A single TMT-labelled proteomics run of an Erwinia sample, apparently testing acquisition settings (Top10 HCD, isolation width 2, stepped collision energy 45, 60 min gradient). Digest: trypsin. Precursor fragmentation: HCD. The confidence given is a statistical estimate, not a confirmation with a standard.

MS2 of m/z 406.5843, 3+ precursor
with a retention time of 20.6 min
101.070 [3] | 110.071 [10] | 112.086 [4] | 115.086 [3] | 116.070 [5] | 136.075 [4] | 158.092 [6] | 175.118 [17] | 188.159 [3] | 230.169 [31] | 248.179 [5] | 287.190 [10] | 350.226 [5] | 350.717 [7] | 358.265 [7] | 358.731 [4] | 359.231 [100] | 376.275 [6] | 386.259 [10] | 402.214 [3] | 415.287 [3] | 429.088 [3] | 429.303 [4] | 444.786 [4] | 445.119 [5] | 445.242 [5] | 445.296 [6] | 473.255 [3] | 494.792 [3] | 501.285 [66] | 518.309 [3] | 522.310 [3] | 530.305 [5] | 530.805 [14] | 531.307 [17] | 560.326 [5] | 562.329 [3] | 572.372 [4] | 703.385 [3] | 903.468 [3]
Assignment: [TMT6plex]-GVDQGK[TMT6plex]R
Conf.: 0.70
Runners-up: another sequence or form, 0.30
Marked peaks: 175.118: y1 | 359.231: y4++ | 287.190: b1 | 386.259: b2 | 501.285: b3 | 522.310: b6++ | 158.092: y1-NH3 | 572.372: y3-NH3 | 350.717: y4-NH3++ | 358.265: a2 | 415.287: GK[TMT6plex] internal | 101.070: imm(Q) | 112.086: imm(R-NH3) | 230.169: tag ion